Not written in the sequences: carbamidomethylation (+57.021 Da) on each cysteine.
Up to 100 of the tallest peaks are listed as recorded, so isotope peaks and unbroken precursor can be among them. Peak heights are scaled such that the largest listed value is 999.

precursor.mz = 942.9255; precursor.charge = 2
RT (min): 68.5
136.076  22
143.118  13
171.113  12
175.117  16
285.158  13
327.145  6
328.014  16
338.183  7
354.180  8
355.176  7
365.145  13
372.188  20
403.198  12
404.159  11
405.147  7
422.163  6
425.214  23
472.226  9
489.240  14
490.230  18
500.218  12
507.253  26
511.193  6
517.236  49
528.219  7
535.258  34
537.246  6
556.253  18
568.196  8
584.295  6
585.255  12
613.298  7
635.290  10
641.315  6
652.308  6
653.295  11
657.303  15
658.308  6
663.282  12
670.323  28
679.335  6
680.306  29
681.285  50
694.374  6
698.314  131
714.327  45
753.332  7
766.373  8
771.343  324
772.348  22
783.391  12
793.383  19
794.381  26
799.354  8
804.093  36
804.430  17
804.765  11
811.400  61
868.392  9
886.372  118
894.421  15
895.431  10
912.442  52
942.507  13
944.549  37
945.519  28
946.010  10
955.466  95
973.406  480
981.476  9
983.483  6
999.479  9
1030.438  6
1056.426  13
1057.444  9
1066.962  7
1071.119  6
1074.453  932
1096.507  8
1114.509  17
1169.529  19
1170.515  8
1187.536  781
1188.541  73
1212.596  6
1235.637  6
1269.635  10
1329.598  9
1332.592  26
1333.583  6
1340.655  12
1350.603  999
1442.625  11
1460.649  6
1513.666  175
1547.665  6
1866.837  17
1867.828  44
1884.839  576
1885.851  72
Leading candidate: GINSYYLTSDGGTMSYR
How sure: 99%
Other candidates: n/a
PTMs: none | Formula: C81H121N21O29S | Calculated monoisotopic mass: 1883.8360 Da | Precursor error: +0.2 ppm | Cleavages seen: 15 of 16 | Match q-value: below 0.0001 | Protein's organism: Pseudomonas fluorescens | Precursor neutral mass: 1883.836 Da
Fragment ions: 175.12 y1 | 338.18 y2 | 425.21 y3 | 556.25 y4 | 657.30 y5 | 714.33 y6 | 771.34 y7 | 886.37 y8 | 973.41 y9 | 1074.45 y10 | 1187.54 y11 | 1350.60 y12 | 1513.67 y13 | 171.11 b2 | 285.16 b3 | 372.19 b4 | 535.26 b5 | 698.31 b6 | 811.40 b7 | 912.44 b8 | 999.48 b9 | 1114.51 b10 | 1329.60 b13 | 1460.65 b14 | 1547.67 b15 | 753.33 y7-H2O | 1169.53 y11-H2O | 1170.52 y11-NH3 | 1332.59 y12-H2O | 354.18 b4-H2O | 517.24 b5-H2O | 680.31 b6-H2O | 681.29 b6-NH3 | 793.38 b7-H2O | 794.38 b7-NH3 | 981.48 b9-H2O | 1096.51 b10-H2O | 1442.63 b14-H2O | 143.12 a2 | 507.25 a5 | 670.32 a6 | 1884.84 precursor | 365.15 NSY internal | 136.08 immonium Y | 658.31 y5 iso1 | 772.35 y7 iso1 | 1188.54 y11 iso1 | 1885.85 precursor iso1

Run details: The sample was taken from Pseudomonas fluorescens. enzyme=trypsin. The mass spectrometer used for acquisition was TripleTOF 6600.